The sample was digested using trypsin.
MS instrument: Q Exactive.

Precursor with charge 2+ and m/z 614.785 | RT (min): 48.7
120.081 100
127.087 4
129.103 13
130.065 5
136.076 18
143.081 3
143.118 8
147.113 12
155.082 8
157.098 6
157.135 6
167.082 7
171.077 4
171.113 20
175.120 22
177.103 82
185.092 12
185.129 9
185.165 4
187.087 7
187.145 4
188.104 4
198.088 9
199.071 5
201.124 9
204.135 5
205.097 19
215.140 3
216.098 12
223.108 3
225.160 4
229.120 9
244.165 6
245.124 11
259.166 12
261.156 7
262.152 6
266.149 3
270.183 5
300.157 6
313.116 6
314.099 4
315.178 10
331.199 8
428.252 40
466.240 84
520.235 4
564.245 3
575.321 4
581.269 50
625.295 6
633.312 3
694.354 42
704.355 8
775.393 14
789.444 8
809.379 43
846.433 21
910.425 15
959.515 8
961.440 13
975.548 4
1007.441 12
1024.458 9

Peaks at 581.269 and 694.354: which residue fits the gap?
The gap is 113.085, which matches leucine or isoleucine (L/I), residue mass 113.084.

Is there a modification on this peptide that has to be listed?
No, nothing to report.

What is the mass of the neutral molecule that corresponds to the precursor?
Mass (neutral) 1227.555 Da, computed as (m/z − 1.00728) × 2.

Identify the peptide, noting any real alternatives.
#1 GFNTDIDGFSR (99%)

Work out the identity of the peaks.
120.081: immonium F; 175.120: y1; 177.103: a2; 187.087: b2-18; 188.104: NT-28 internal; 198.088: NT-18 internal; 201.124: DI-28 internal; 205.097: b2; 216.098: NT internal; 229.120: DI internal; 245.124: y2-17; 262.152: y2; 466.240: y4; 564.245: y5-17; 581.269: y5; 694.354: y6; 809.379: y7; 910.425: y8; 1007.441: y9-17
Looks chimeric with: VAVIAAAISEER [z=2] - 171.113: b2; 270.183: b3; 520.235: y4; 704.355: y6; 775.393: y7; 846.433: y8; 959.515: y9